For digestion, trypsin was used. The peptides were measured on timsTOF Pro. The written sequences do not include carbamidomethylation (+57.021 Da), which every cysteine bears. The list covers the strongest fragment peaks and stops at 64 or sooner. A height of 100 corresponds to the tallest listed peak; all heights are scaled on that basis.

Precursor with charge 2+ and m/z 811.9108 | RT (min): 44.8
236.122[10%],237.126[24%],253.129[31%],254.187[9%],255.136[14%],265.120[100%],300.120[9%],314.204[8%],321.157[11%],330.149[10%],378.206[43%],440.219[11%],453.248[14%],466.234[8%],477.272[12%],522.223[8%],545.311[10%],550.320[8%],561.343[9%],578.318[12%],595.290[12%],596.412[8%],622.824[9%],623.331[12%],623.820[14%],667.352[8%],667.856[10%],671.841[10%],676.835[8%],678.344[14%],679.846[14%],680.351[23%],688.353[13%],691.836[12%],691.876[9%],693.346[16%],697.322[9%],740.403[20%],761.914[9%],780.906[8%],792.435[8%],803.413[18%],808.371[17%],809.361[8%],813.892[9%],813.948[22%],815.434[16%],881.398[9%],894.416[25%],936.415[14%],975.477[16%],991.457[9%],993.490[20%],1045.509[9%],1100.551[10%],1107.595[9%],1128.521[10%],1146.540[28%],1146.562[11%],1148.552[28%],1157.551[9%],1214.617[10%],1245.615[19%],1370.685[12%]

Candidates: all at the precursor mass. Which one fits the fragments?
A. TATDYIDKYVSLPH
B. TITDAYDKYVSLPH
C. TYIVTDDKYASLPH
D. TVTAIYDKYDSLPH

TYIVTDDKYASLPH, listed as C. Count the b and y ions that match: 3 for A, 3 for B, 14 for C and 3 for D.

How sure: high
Marked peaks: 265.12 [b(2)]; 378.21 [b(3)]; 253.13 [y(2)]; 1146.54 [y(10)]; 237.13 [a(2)]; 680.35 [y(12)^2+i]; 1245.62 [y(11)]; 808.37 [b(7)]; 693.35 [b(6)]; 815.43 [y(7)]; 453.25 [y(4)]; 679.85 [y(12)^2]; 578.32 [b(5)]; 477.27 [b(4)]; 1370.69 [b(12)]; 1128.52 [y(10)-18]; 1045.51 [y(9)]; 676.84 [b(12)-18^2]; 522.22 [internal-DDKY]; 550.32 [a(5)]